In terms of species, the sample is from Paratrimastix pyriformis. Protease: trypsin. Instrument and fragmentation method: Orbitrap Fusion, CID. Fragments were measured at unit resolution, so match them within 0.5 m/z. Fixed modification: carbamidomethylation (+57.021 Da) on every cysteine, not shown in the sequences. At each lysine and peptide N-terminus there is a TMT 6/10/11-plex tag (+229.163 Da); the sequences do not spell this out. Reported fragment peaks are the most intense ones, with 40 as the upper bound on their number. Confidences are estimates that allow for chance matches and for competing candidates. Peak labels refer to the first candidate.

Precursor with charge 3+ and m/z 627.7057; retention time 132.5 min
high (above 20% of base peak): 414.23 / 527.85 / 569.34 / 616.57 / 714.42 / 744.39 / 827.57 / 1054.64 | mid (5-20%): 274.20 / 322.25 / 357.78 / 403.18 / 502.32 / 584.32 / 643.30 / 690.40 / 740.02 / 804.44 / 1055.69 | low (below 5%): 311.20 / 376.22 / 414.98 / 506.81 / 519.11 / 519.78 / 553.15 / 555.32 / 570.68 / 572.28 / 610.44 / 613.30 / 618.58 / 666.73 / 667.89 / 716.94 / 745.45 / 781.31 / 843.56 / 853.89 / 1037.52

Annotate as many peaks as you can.
| m/z | ion |
|---|---|
| 274.20 | y2 |
| 403.18 | y3 |
| 502.32 | y4 |
| 744.39 | y6 |
| 843.56 | y7 |
| 1054.64 | y9 |
| 527.85 | y9++ |
| 584.32 | y10++ |
| 572.28 | b3 |
| 643.30 | b4 |
| 714.42 | b5 |
| 357.78 | b5++ |
| 827.57 | b6 |
| 569.34 | b9++ |
| 690.40 | b11++ |
| 740.02 | b12++ |
| 804.44 | b13++ |
| 853.89 | b14++ |
| 613.30 | y5-H2O |
| 1037.52 | y9-NH3 |
| 555.32 | b3-NH3 |
| 414.23 | b6++ or y7-NH3++ |
| 745.45 | y6 M+1 |
| 1055.69 | y9 M+1 |

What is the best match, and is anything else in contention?
TQLAALPNVLEVEVR (99%)

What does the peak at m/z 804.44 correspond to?
The signal at m/z 804.44 corresponds to b13++, namely the first 13 residues (TQLAALPNVLEVE), charge 2+.

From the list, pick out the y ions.
y2, y3, y4, y6, y7, y9 and y10.

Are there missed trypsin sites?
Zero.